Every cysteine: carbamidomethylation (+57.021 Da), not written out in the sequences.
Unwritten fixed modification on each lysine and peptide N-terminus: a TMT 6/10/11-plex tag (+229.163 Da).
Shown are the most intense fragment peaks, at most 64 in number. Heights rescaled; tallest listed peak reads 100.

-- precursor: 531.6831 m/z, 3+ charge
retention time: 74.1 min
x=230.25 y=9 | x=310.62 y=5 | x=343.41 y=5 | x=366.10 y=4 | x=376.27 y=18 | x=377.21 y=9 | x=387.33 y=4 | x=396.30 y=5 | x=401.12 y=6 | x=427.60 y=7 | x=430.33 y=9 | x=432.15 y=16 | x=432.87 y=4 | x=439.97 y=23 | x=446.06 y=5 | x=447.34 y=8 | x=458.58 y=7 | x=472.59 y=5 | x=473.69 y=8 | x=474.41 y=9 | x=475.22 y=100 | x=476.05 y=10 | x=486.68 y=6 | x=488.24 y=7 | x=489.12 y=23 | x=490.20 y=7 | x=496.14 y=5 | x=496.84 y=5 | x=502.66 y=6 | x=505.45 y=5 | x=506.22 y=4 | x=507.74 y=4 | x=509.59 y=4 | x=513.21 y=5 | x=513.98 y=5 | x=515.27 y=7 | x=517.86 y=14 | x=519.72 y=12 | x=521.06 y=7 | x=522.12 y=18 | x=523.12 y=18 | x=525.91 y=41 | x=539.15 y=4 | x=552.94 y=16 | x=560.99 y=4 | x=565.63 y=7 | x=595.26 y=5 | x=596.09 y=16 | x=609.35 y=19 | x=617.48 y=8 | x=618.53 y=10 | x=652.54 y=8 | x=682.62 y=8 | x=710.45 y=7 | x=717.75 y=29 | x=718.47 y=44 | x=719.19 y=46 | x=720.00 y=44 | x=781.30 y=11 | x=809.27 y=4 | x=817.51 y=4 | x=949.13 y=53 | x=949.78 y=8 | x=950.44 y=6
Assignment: FLKEQIK
Confidence in the match: 0.35
Next best: FKELQIK [0.30]; none of these [0.35]
Different peptides fit this precursor.
What each peak is (best match): 376.27 [y1+]; 617.48 [y3+]; 489.12 [b4++ or y2+]; 609.35 [b6++ or y6++]; 525.91 [p-H2O+++]

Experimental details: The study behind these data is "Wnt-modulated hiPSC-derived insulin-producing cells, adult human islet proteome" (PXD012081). The specimen is from Homo sapiens. Sample details: run type: fraction series; material: hiPSC-derived pancreatic endocrine cells and adult pancreatic islets (mixed in TMT pool); extract: basic pH reversed-phase peptide fraction. Protein cleavage by trypsin. Spectra were recorded on Orbitrap Fusion using CID fragmentation. Expect fragment mass errors of up to 0.5 m/z.